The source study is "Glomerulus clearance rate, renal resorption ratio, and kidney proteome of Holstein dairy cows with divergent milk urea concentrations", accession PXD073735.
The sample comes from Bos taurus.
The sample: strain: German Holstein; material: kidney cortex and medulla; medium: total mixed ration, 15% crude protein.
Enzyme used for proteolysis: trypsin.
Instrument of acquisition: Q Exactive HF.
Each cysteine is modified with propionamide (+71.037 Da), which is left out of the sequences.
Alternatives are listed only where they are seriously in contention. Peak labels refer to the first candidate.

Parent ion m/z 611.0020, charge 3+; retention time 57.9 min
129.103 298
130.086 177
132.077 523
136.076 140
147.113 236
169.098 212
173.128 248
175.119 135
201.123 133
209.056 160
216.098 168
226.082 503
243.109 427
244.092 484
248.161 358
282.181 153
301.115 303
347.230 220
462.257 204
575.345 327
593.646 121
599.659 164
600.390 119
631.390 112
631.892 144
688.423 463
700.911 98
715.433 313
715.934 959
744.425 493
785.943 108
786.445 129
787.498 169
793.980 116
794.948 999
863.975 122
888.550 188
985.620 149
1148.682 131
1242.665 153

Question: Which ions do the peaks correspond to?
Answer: 147.113 y1 +K, 248.161 y2 +T, 347.230 y3 +V, 462.257 y4 +D, 575.345 y5 +L, 688.423 y6 +I, 787.498 y7 +V, 888.550 y8 +T, 700.911 y12^2+, 744.425 y13^2+ +S, 794.948 y14^2+ +T, 243.109 b2 +NQ, 129.103 y1-H2O, 130.086 y1-NH3, 785.943 y14-H2O^2+, 786.445 y14-NH3^2+, 226.082 b2-NH3, 173.128 TV-CO internal, 201.123 TV internal

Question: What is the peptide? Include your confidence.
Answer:
  NQTSDRLQTVILDVTK	0.99

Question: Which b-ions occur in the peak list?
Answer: b2.

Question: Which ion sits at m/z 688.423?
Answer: The signal at m/z 688.423 is annotated y6: the last 6 residues (ILDVTK), charge 1+.